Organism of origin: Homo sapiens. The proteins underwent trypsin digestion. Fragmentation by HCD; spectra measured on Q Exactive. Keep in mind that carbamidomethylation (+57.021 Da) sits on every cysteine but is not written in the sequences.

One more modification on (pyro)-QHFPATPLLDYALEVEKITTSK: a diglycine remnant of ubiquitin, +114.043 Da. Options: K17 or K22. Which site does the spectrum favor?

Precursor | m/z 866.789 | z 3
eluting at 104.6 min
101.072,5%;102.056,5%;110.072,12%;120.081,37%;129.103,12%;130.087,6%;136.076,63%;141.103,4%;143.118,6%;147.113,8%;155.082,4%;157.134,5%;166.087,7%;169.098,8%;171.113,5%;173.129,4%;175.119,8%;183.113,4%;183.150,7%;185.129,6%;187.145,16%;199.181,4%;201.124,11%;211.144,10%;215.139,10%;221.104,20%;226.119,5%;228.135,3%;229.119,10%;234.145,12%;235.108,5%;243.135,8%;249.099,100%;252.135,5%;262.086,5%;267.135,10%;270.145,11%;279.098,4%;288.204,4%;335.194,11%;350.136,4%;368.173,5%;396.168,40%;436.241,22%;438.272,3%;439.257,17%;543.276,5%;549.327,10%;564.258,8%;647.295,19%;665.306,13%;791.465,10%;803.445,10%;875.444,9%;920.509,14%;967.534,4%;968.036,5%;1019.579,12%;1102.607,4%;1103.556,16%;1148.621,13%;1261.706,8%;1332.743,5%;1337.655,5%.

Compatible with y2 at 234.145, y3 at 335.194 and y4 at 436.241: K17. Not compatible: K22. The modified site is K17, giving (pyro)-QHFPATPLLDYALEVEK(gg)ITTSK.

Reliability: 99%
Ion assignments:
- y1, 147.113
- y2, 234.145
- y3, 335.194
- y4, 436.241
- y5, 549.327
- y6, 791.465
- y7, 920.509
- y8, 1019.579
- y9, 1148.621
- y10, 1261.706
- y11, 1332.743
- y16(2+), 967.534
- b2, 249.099
- b3, 396.168
- b5, 564.258
- b6, 665.306
- b8, 875.444
- b10, 1103.556
- b12, 1337.655
- y1-H2O, 129.103
- y1-NH3, 130.087
- b6-H2O, 647.295
- b10-H2O(2+), 543.276
- a2, 221.104
- a3, 368.173
- int(PA-CO), 141.103
- int(AL-CO), 157.134
- int(PA), 169.098
- int(PL-CO), 183.150
- int(AL), 185.129
- int(IT-CO), 187.145
- int(LD-CO), 201.124
- int(PL), 211.144
- int(IT), 215.139
- int(LD), 229.119
- int(YA), 235.108
- int(LE), 243.135
- int(PAT-H2O), 252.135
- int(PAT), 270.145
- int(DY), 279.098
- int(DYA), 350.136
- int(PLLD), 439.257
- Imm-Q, 101.072
- Imm-E, 102.056
- Imm-H, 110.072
- Imm-F, 120.081
- Imm-Y, 136.076
- y16(2+)+i, 968.036